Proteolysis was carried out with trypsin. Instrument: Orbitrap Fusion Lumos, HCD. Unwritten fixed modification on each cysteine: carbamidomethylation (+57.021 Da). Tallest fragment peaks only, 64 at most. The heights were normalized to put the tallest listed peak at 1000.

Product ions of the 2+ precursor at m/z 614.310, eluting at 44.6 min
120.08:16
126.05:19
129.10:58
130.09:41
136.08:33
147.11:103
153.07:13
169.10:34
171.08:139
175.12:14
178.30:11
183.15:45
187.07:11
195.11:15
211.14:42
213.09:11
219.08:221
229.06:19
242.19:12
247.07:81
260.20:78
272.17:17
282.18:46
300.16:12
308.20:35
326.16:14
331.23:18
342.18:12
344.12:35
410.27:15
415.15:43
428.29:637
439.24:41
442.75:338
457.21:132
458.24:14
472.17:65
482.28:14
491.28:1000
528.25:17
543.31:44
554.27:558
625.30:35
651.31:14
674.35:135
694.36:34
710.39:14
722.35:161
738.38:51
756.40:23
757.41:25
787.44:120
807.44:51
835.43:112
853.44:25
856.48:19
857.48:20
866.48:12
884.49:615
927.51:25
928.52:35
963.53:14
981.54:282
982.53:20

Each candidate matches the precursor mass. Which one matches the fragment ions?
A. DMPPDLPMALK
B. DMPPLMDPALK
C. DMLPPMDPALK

Best fit: B

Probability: 99%
Labelled peaks:
* 129.10 = y1-H2O
* 130.09 = y1-NH3
* 147.11 = y1
* 169.10 = int PA
* 183.15 = int PL-CO
* 195.11 = int PP
* 211.14 = int PL
* 213.09 = int DP
* 219.08 = a2
* 229.06 = b2-H2O
* 242.19 = y2-H2O
* 247.07 = b2
* 260.20 = y2
* 282.18 = int PAL
* 308.20 = int PPL
* 331.23 = y3
* 342.18 = int PLM
* 428.29 = y4
* 439.24 = int MPPL
* 442.75 = y8++
* 457.21 = int PLMD
* 482.28 = y9-H2O++
* 491.28 = y9++
* 543.31 = y5
* 554.27 = b5
* 625.30 = int PLMDPA
* 651.31 = int PPLMDP
* 674.35 = y6
* 787.44 = y7
* 866.48 = y8-H2O
* 884.49 = y8
* 963.53 = y9-H2O
* 981.54 = y9